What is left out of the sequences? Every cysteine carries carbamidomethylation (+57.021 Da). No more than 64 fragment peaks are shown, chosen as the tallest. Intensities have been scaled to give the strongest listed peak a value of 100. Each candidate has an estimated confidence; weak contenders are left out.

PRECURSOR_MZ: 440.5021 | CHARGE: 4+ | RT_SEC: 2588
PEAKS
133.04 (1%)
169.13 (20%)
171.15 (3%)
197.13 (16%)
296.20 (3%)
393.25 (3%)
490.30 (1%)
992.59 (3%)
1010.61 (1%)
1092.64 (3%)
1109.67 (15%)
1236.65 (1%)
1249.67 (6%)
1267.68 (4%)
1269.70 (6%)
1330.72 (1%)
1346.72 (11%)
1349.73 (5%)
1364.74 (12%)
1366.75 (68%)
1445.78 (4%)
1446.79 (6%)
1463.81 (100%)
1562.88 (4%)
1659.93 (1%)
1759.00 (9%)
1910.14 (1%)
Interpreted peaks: y12 at 1463.81, b12 at 1366.75, a2 at 169.13, b2 at 197.13, y9 at 1109.67, parent at 1759.00, y10 at 1269.70, y12-17 at 1446.79, b12-17 at 1349.73, y13 at 1562.88, b4 at 393.25, y9-17 at 1092.64, b3 at 296.20, b5 at 490.30, immonium C(cam) at 133.04
Suggested sequence: PVVPPCPGRIRHFKV [0.90]
Chemical formula: C81H131N25O17S
Monoisotopic mass: 1757.9875 Da
Bond coverage: 6 of 14
Protein match: Alpha-2-HS-glycoprotein (AHSG, P02765)
Organism: Homo sapiens
Observed mass: 1757.979 Da

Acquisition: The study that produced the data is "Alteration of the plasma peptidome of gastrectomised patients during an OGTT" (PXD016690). The sample originates from Homo sapiens. Plasma (50 µL) precipitated with 80% acetonitrile (with bovine insulin internal standard), supernatant dried under nitrogen, Oasis HLB PRiME SPE cleanup, reconstituted in 0.1% formic acid; LC-MS on Q Exactive Plus. Sample conditions: material: blood plasma; extract: acetonitrile precipitation and HLB solid-phase extraction (peptides). Enzyme field: none; sample not digested.